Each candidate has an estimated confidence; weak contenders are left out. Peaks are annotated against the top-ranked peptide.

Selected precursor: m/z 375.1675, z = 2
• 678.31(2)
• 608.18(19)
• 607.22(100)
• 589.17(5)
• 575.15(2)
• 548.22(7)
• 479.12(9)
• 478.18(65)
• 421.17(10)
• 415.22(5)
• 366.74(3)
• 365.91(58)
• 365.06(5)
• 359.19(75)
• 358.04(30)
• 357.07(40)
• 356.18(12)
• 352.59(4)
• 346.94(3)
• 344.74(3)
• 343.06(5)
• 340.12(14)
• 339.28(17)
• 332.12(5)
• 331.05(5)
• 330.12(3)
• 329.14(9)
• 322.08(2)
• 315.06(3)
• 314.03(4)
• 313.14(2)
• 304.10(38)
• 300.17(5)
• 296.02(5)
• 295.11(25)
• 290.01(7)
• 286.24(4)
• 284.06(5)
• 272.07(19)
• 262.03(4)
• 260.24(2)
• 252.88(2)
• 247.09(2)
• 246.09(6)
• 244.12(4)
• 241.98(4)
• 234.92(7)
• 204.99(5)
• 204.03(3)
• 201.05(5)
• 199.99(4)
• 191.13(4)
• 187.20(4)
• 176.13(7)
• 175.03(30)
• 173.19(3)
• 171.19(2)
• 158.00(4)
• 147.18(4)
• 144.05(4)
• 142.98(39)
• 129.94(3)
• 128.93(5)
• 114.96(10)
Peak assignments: y1 = 175.03, y3 = 421.17, y4 = 478.18, y5 = 607.22, y5^2 = 304.10, y6 = 678.31, b2 = 142.98, b3 = 272.07, b4 = 329.14, b6 = 575.15, y5-H2O = 589.17, y5-H2O^2 = 295.11, a2 = 114.96, a3 = 244.12, precursor-H2O^2 = 365.91, y4 M+1 = 479.12, y5 M+1 = 608.18
Shortlist:
#1 AAEGMDR (0.99)
Mods: none
Calculated monoisotopic mass: 748.3174 Da
Mass error: +4.1 ppm
Intensity explained: 55%
Cleavages seen: 5 of 6
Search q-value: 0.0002
Taxon: Acidithiobacillus caldus
Measured neutral mass: 748.320 Da

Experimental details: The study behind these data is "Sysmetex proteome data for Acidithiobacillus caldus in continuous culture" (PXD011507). The origin of the sample is Acidithiobacillus caldus. Conditions of this sample: strain: DSM 8584; genome: GCF_000175575.2; setting: axenic continuous culture, 38 °C; medium: Mackintosh basal salt medium with 5 mM potassium tetrathionate, pH 2.0. Cleavage enzyme: trypsin. Instrument: LTQ Orbitrap Elite (fragmentation by CID). Expect fragment mass errors of up to 0.5 m/z.